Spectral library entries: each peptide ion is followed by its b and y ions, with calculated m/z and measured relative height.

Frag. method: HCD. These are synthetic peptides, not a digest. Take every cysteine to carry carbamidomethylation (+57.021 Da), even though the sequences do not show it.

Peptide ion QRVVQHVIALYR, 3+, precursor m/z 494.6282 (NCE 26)
175.119 : 4% [y1+], 242.156 : 1% [b4++], 285.167 : 1% [b2+], 306.185 : 4% [b5++], 318.197 : 1% [y5++],
338.182 : 3% [y2+], 367.732 : 2% [y6++], 374.714 : 100% [b6++], 384.235 : 1% [b3+], 424.248 : 76% [b7++],
436.261 : 11% [y7++], 451.266 : 5% [y3+], 480.791 : 13% [b8++], 483.304 : 5% [b4+], 516.309 : 10% [b9++],
522.303 : 29% [y4+], 572.851 : 3% [b10++], 599.359 : 1% [y10++], 611.362 : 32% [b5+], 635.388 : 92% [y5+],
654.383 : 1% [b11++], 734.456 : 23% [y6+], 748.421 : 16% [b6+], 847.490 : 1% [b7+], 871.515 : 4% [y7+]

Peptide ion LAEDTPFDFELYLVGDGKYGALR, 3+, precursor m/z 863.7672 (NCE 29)
175.119 : 5% [y1+], 185.128 : 40% [b2+], 314.171 : 10% [b3+], 416.262 : 7% [y4+], 429.198 : 8% [b4+],
518.283 : 3% [y10++], 530.246 : 15% [b5+], 574.825 : 4% [y11++], 579.325 : 9% [y5+], 712.898 : 4% [y13++],
764.441 : 17% [y7+], 777.420 : 5% [y14++], 850.954 : 15% [y15++], 879.468 : 6% [y8+], 908.467 : 15% [y16++],
936.490 : 58% [y9+], 982.002 : 13% [y17++], 1030.528 : 100% [y18++], 1035.558 : 29% [y10+], 1081.052 : 18% [y19++],
1138.565 : 18% [y20++], 1148.642 : 26% [y11+], 1203.087 : 15% [y21++], 1238.605 : 8% [y22++], 1311.706 : 22% [y12+],
1424.790 : 9% [y13+], 1553.832 : 6% [y14+], 1700.901 : 3% [y15+]

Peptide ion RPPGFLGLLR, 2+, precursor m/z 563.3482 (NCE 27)
175.119 : 66% [y1+], 254.161 : 7% [b2+], 419.750 : 9% [b8++], 436.771 : 7% [y8++], 476.292 : 7% [b9++],
485.298 : 50% [y9++], 725.409 : 8% [b7+], 838.493 : 32% [b8+], 872.535 : 17% [y8+], 951.577 : 48% [b9+],
969.588 : 100% [y9+]

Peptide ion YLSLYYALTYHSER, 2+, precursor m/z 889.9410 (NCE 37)
175.119 : 20% [y1+], 277.155 : 73% [b2+], 304.162 : 4% [y2+], 364.187 : 62% [b3+], 391.194 : 17% [y3+],
453.227 : 1% [y7++], 477.271 : 2% [b4+], 528.253 : 27% [y4+], 570.278 : 4% [y9++], 691.316 : 26% [y5+],
792.363 : 43% [y6+], 905.448 : 48% [y7+], 976.485 : 77% [y8+], 1139.548 : 100% [y9+], 1302.611 : 70% [y10+],
1415.695 : 14% [y11+], 1502.727 : 33% [y12+]

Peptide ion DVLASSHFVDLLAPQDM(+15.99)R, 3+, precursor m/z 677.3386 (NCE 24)
175.119 : 1% [y1+], 215.103 : 9% [b2+], 322.154 : 6% [y2+], 328.187 : 5% [b3+], 331.650 : 52% [y5++],
367.169 : 19% [y6++], 399.224 : 2% [b4+], 423.711 : 2% [y7++], 429.211 : 1% [b8++], 437.181 : 2% [y3+],
478.745 : 1% [b9++], 480.253 : 1% [y8++], 486.256 : 1% [b5+], 536.259 : 12% [b10++], 565.240 : 3% [y4+],
592.801 : 27% [b11++], 649.343 : 14% [b12++], 662.293 : 100% [y5+], 684.862 : 4% [b13++], 710.347 : 1% [b7+],
729.364 : 1% [y12++], 733.330 : 36% [y6+], 816.396 : 4% [y14++], 846.414 : 8% [y7+], 851.914 : 11% [y15++],
857.415 : 6% [b8+], 908.457 : 14% [y16++], 956.484 : 5% [b9+], 959.498 : 1% [y8+], 1071.510 : 25% [b10+],
1074.525 : 2% [y9+], 1173.593 : 1% [y10+], 1184.595 : 40% [b11+], 1297.679 : 10% [b12+], 1368.716 : 13% [b13+]